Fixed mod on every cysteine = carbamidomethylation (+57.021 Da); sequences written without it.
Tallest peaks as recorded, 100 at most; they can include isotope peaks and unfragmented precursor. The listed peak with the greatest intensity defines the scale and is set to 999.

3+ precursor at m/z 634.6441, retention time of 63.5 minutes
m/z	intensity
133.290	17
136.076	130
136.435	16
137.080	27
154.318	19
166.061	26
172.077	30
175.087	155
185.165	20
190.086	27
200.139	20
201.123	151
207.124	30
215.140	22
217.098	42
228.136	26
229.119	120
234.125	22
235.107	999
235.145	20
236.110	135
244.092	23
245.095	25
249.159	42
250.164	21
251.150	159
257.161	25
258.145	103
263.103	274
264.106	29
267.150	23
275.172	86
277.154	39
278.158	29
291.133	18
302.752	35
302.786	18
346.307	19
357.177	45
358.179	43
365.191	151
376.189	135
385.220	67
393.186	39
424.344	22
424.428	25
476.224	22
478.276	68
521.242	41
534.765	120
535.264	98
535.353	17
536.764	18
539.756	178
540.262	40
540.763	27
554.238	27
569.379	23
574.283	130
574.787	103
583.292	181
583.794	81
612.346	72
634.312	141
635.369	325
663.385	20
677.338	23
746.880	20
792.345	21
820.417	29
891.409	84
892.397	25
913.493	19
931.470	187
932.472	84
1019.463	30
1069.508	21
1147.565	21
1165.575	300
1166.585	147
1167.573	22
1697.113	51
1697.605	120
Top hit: DFFDIVPHGFDTHVQK, probability 0.90
Mods: none
Theoretical neutral mass: 1900.9108 Da
Precursor mass error: -0.2 ppm
Bonds covered: 7 of 15
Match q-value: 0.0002
Stretches of unproven order: D1-F2, D4-V6, G9-D11, T12-V14, Q15-K16
Identified fragments: 200.139 int. VQ-CO | 201.123 int. DI-CO | 228.136 int. VQ | 229.119 int. DI | 235.107 a2 | 236.110 a2 isotope | 245.095 b2-H2O | 257.161 y2-H2O | 258.145 y2-NH3 | 263.103 b2 | 264.106 b2 isotope | 275.172 y2 | 365.191 int. HVQ | 376.189 int. FDI | 534.765 y9 2+ | 535.264 y9 2+ isotope | 554.238 int. PHGFD | 574.283 y10-H2O 2+ | 574.787 y10-H2O 2+ isotope | 583.292 y10 2+ | 583.794 y10 2+ isotope | 612.346 y5 | 746.880 y13 2+ | 820.417 y14 2+ | 931.470 y8 | 932.472 y8 isotope | 1147.565 y10-H2O | 1165.575 y10 | 1166.585 y10 isotope

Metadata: In terms of species, the sample is from Drosophila melanogaster. Sample details: material: flight muscle. The proteins had been digested by trypsin. How were the spectra acquired? On Q Exactive HF, using HCD.